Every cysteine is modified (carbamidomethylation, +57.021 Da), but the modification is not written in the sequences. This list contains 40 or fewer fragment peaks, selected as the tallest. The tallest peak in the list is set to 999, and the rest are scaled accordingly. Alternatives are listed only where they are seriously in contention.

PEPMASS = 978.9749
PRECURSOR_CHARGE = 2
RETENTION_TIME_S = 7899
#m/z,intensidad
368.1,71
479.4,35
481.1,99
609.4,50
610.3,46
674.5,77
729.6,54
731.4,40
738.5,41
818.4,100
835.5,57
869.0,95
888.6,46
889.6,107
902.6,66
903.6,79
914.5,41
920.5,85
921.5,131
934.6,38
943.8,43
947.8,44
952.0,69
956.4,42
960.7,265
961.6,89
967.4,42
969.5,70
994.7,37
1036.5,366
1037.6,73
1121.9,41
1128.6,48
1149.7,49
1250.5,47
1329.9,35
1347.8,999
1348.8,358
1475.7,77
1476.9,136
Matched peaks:
| m/z | ion |
|---|---|
| 818.4 | y7 |
| 889.6 | y8 +A |
| 1036.5 | y9 +F |
| 1149.7 | y10 +I |
| 1250.5 | y11 +T |
| 1347.8 | y12 +P |
| 674.5 | y12^2 |
| 1476.9 | y13 +Q[Deamidated] |
| 869.0 | y15^2 +FI |
| 368.1 | b3 +GYF |
| 481.1 | b4 +I |
| 921.5 | b8 |
| 1329.9 | y12-H2O |
| 903.6 | b8-H2O |
| 1037.6 | y9 isotope |
| 1348.8 | y12 isotope |
Call: GYFIQ[Deamidated]PTIFADVDENAR
Est. probability: 65%
Could also be: GYFIQPTIFADVDENAR picked at isotope +1, 30%
Protein: 1-pyrroline-5-carboxylate dehydrogenase (rocA, P39634) | Residues: 395-411 | Species: Bacillus subtilis

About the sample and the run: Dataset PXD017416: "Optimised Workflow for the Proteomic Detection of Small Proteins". The sample derives from Bacillus subtilis subsp. subtilis str. 168. Experimental condition: strain: 168 trp+; material: cells; extract: trypsin digest; method: LTQ Orbitrap Elite, CID. Enzyme used for proteolysis: trypsin. Acquired with CID fragmentation. Expect fragment mass errors of up to 0.5 m/z.